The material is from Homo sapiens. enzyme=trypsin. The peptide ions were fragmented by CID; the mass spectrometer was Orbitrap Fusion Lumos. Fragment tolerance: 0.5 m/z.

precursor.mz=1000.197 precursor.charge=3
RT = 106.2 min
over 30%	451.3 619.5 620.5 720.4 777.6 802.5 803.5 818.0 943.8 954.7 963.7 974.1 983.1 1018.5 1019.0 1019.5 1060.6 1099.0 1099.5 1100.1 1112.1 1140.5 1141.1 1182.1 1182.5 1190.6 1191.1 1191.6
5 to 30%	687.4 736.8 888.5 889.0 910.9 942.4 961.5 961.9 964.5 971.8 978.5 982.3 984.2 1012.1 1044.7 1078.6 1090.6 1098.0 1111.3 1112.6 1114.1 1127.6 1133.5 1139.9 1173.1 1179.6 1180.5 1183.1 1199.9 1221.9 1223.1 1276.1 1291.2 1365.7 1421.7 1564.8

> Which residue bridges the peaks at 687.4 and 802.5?
With a residue mass of 115.0, aspartate (D) matches the gap of 115.1.

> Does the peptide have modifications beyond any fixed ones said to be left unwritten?
Yes, the peptide bears a TMTpro tag on the N-terminus and a TMTpro tag on K21.

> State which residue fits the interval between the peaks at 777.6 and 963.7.
The separation is 186.1, consistent with tryptophan (W) at residue mass 186.1.

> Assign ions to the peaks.
451.3 y1, 619.5 y3, 620.5 y3 13C, 687.4 b4, 720.4 y4, 777.6 y5, 802.5 b5, 803.5 b5 13C, 910.9 b13 2+, 961.5 b14 2+, 963.7 y6, 964.5 y6 13C, 1019.0 b15 2+, 1078.6 y7, 1099.5 y16 2+, 1140.5 b17 2+, 1179.6 y8, 1190.6 b18 2+, 1365.7 y9

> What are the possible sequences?
[+304.2071]-AIVVDPVHGFMYWTDWGTPAK[+304.2071]
Confidence: confident

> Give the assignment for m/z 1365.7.
At m/z 1365.7 the ion is y9, which denotes the last 9 residues (WTDWGTPAK), charge 1+.

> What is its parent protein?
Low-density lipoprotein receptor (LDLR, P01130), residues 521 to 541.

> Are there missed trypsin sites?
Zero.